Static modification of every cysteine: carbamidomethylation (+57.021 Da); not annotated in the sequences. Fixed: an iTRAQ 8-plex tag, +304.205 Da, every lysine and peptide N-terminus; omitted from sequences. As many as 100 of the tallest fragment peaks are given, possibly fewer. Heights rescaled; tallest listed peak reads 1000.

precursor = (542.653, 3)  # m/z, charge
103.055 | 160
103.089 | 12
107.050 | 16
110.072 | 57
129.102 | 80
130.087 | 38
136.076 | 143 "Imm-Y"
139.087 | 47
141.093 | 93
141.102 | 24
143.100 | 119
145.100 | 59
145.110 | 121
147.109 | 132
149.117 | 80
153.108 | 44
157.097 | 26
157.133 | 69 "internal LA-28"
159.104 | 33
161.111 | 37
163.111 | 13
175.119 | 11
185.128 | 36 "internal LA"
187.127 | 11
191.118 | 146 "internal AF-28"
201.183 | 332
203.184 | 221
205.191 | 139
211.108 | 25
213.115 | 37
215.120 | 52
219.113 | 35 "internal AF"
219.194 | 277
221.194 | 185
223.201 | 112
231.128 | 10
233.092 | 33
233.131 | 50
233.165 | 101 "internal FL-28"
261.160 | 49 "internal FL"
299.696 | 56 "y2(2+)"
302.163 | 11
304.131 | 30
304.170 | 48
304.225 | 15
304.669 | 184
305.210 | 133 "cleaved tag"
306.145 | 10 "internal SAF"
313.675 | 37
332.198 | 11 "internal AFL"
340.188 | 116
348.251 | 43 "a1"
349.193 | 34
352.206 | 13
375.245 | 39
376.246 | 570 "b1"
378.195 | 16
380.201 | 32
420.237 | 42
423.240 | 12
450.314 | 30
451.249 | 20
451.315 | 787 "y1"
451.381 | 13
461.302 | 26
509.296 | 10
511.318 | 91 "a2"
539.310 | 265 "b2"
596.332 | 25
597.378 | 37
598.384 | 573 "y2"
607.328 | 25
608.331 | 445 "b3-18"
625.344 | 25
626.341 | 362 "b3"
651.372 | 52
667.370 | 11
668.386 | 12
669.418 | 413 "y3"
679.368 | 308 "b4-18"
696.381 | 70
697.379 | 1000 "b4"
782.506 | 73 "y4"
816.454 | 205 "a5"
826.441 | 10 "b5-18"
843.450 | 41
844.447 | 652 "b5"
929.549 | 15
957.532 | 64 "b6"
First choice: AYSAFLAFK
P(correct): 0.99
Modifications: only the fixed ones
Elemental formula: C65[13C]14H120N16[15N]2O18
Calculated mass: 1624.9438 Da
Explained intensity: 64%
Cleavages seen: 8 of 8
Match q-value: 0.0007
Protein: Peridinin-chlorophyll a-binding protein (PCP, A0A2U8YM09)
Observed mass: 1624.937 Da

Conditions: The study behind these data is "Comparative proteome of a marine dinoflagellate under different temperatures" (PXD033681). Sample from Prorocentrum donghaiense. Sample conditions: material: cells; medium: K medium in filtered seawater (30 psu); itraq mix: 19, 22, 25 and 28 °C, two biological replicates each. Proteins were proteolysed with trypsin. MS2 spectra: HCD, acquired on Q Exactive.